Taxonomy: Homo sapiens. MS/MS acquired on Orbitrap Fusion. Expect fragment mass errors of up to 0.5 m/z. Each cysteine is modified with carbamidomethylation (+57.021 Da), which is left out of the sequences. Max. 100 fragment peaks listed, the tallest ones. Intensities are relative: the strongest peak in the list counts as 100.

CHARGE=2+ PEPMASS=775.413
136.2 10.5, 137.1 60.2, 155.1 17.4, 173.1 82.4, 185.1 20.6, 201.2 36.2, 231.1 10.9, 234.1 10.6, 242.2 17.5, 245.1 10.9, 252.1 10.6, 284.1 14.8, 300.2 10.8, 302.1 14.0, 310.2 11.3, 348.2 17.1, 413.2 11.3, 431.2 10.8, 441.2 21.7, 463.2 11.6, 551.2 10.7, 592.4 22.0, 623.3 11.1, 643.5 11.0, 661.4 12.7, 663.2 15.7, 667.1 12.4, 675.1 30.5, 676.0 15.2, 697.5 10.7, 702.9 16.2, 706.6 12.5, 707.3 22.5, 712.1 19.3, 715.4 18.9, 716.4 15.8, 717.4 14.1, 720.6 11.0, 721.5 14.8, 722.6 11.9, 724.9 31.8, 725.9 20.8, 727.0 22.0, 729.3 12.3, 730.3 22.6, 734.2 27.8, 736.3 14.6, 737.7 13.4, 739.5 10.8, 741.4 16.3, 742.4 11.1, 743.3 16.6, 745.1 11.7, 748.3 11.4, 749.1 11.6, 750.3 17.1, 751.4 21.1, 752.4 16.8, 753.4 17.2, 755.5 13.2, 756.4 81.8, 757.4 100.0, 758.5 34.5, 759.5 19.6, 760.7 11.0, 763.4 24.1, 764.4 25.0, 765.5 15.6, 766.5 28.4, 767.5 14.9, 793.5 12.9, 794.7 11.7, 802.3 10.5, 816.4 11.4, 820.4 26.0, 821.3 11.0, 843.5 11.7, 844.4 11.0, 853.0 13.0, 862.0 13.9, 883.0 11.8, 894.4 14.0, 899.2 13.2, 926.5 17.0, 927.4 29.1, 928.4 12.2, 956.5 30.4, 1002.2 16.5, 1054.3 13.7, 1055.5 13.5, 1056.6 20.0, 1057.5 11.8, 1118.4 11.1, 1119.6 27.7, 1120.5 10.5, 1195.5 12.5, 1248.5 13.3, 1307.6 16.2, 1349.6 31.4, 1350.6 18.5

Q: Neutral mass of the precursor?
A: Computed: 1548.811 Da. Method: (m/z − 1.00728) × 2.

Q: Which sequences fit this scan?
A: TVTEYK[+8.0142]IDEDGK[+8.0142]K[+8.0142]
Conf.: 99%

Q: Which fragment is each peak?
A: 155.1 [y1]; 348.2 [y3]; 463.2 [y4]; 592.4 [y5]; 707.3 [y6]; 820.4 [y7]; 956.5 [y8]; 1119.6 [y9]; 1248.5 [y10]; 1349.6 [y11]; 675.1 [y11^2]; 724.9 [y12^2]; 201.2 [b2]; 302.1 [b3]; 431.2 [b4]; 730.3 [b6]; 843.5 [b7]; 137.1 [y1-H2O]; 284.1 [b3-H2O]; 413.2 [b4-H2O]; 173.1 [a2]; 766.5 [prec-H2O^2]; 136.2 [immonium Y]; 821.3 [y7 M+1]; 1120.5 [y9 M+1]; 1350.6 [y11 M+1]